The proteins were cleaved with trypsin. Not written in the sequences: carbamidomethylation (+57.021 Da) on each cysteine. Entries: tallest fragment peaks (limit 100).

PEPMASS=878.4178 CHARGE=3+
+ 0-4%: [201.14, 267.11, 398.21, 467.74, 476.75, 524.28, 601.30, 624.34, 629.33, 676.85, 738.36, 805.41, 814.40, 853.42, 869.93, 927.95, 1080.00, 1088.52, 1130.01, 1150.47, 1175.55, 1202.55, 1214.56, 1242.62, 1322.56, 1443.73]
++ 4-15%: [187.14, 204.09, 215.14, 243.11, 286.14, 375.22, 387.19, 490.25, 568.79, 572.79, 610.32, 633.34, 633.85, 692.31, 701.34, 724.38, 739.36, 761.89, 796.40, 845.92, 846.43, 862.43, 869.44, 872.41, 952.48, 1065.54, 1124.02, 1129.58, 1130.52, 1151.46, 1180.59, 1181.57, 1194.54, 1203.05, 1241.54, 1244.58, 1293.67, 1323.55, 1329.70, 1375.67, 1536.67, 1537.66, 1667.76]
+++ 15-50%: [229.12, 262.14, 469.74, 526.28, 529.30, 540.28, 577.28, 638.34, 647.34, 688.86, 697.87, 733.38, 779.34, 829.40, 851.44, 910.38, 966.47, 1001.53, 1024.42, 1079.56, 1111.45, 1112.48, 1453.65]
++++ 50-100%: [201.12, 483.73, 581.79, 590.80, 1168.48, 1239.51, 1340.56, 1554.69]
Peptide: DLGTGKEQHITITAGSNMSDSDIDK
How sure: secure, 99%
Modified residues: none
Elemental formula: C107H177N31O44S
Monoisotopic mass: 2632.2286 Da
Bonds covered: 20 of 24
Precursor neutral mass: 2632.232 Da
Residues whose order the peaks leave open: D1-L2, G5-E7, D24-K25
Explained peaks:
187.14  int(IT-CO)
201.12  a2
215.14  int(IT)
229.12  b2
262.14  y2
286.14  b3
375.22  y3
387.19  b4
483.73  b9++
490.25  y4
540.28  b10++
577.28  y5
581.79  b11-H2O++
590.80  b11++
638.34  b12-H2O++
647.34  b12++
688.86  b13-H2O++
692.31  y6
697.87  b13++
701.34  b7
724.38  b14-H2O++
733.38  b14++
761.89  b15++
779.34  y7
796.40  b16-H2O++
805.41  b16++
829.40  b8
853.42  b17-H2O++
862.43  b17++
872.41  parent-H2O+++
910.38  y8
927.95  b18++
966.47  b9
1024.42  y9
1079.56  b10
1111.45  y10
1124.02  y21++
1130.01  b22++
1150.47  y11-H2O
1151.46  y11-NH3
1168.48  y11
1180.59  b11
1194.54  y23-NH3++
1203.05  y23++
1239.51  y12
1293.67  b12
1322.56  y13-H2O
1323.55  y13-NH3
1340.56  y13
1453.65  y14
1536.67  y15-H2O
1537.66  y15-NH3
1554.69  y15
1667.76  y16